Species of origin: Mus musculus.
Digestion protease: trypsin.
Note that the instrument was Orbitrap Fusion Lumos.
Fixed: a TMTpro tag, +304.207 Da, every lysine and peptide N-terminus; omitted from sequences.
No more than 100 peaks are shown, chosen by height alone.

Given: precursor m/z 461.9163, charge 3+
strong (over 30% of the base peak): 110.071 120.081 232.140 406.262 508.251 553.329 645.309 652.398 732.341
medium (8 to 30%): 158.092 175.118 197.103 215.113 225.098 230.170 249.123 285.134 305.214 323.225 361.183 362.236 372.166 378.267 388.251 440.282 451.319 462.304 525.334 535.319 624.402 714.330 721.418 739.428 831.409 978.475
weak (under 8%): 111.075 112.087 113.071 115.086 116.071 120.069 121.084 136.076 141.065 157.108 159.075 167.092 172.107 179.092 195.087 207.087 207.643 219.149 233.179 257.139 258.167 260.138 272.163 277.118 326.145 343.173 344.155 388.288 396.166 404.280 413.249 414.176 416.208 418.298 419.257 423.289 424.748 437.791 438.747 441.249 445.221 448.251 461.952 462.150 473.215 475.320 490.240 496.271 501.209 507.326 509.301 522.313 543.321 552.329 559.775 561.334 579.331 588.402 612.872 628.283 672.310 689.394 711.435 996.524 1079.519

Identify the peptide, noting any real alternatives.
- TFVSHFEGR (0.99)

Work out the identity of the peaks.
110.071: imm(H) | 111.075: imm(H) isotope | 112.087: imm(R-NH3) | 120.081: imm(F) | 121.084: imm(F) isotope | 157.108: y1-H2O | 158.092: y1-NH3 | 175.118: y1 | 197.103: internal-SH-CO | 207.087: internal-SH-H2O | 215.113: y2-NH3 | 225.098: internal-SH | 232.140: y2 | 249.123: internal-FE-CO | 257.139: internal-HF-CO | 277.118: internal-FE | 285.134: internal-HF | 305.214: whole tag | 343.173: y3-H2O | 344.155: y3-NH3 | 361.183: y3 | 372.166: internal-SHF | 378.267: a1 | 396.166: internal-HFE-H2O | 406.262: b1 | 414.176: internal-HFE | 416.208: y7²⁺ | 438.747: b5²⁺ | 490.240: y4-H2O | 501.209: internal-SHFE | 508.251: y4 | 525.334: a2 | 535.319: b2-H2O | 553.329: b2 | 624.402: a3 | 628.283: y5-NH3 | 645.309: y5 | 652.398: b3 | 711.435: a4 | 714.330: y6-H2O | 721.418: b4-H2O | 732.341: y6 | 739.428: b4 | 831.409: y7 | 978.475: y8